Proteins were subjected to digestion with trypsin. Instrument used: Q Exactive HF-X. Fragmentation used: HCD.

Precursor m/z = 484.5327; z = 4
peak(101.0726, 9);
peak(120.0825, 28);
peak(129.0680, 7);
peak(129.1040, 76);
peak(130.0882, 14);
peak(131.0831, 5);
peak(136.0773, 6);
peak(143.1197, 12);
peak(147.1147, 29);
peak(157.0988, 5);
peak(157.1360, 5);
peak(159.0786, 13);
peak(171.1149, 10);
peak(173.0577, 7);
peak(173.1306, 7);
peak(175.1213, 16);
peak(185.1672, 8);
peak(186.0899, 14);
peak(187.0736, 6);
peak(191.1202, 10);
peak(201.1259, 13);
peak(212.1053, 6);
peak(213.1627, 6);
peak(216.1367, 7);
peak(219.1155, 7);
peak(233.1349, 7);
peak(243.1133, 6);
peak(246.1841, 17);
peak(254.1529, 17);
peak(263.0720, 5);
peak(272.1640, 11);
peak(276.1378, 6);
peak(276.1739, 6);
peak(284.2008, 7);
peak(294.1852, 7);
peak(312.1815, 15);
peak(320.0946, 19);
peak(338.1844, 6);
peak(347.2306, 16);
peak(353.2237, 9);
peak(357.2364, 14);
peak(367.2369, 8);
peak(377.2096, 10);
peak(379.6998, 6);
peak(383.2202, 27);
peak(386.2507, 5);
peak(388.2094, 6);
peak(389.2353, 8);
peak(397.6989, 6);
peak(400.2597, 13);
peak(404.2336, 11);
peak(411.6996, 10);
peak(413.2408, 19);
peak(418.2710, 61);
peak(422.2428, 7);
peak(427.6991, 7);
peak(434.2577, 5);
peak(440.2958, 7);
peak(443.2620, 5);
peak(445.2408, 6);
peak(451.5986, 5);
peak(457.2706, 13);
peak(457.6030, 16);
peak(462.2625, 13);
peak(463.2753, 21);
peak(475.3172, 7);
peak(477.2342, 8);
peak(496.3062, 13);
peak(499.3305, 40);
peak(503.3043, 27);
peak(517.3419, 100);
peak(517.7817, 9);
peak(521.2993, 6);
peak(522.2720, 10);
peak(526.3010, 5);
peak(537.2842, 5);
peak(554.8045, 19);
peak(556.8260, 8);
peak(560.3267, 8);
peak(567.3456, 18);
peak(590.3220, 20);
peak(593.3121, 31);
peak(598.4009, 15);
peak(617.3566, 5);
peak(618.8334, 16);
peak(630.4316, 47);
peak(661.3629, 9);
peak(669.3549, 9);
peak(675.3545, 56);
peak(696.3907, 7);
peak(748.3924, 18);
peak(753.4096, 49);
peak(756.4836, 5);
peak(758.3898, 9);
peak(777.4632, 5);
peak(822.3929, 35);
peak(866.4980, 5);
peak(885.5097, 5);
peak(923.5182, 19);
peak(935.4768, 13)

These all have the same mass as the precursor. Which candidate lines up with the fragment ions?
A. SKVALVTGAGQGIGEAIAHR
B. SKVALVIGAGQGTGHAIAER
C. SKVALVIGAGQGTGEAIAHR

A: SKVALVTGAGQGIGEAIAHR. b and y ions matched to peaks: 18 for A, 8 for B and 12 for C.

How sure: very high
Explained peaks: {"y1": 175.1213, "y2": 312.1815, "y3": 383.2202, "y4": 496.3062, "y5": 567.3456, "y6": 696.3907, "y7": 753.4096, "y7 2+": 377.2096, "y8": 866.4980, "y9": 923.5182, "y9 2+": 462.2625, "y11 2+": 554.8045, "y12 2+": 590.3220, "y13 2+": 618.8334, "y14 2+": 669.3549, "b2": 216.1367, "b5": 499.3305, "b6": 598.4009, "y10-NH3 2+": 517.7817, "b10-NH3 2+": 434.2577, "b12-H2O 2+": 526.3010, "internal-GAG": 186.0899, "internal-GQG": 243.1133, "internal-VAL": 284.2008, "imm(Q)": 101.0726}
Further peaks fit a co-eluting peptide: KFAGVGDM[Oxidation]IVATVK (3+, m/z 484.61): y1 147.1147, y2 246.1841, b2 276.1739, y3 347.2306, b4 404.2336, y4 418.2710, b5 503.3043, y5 517.3419, b6 560.3267, y6 630.4316, b7 675.3545, y7 777.4632, b8 822.3929, b9 935.4768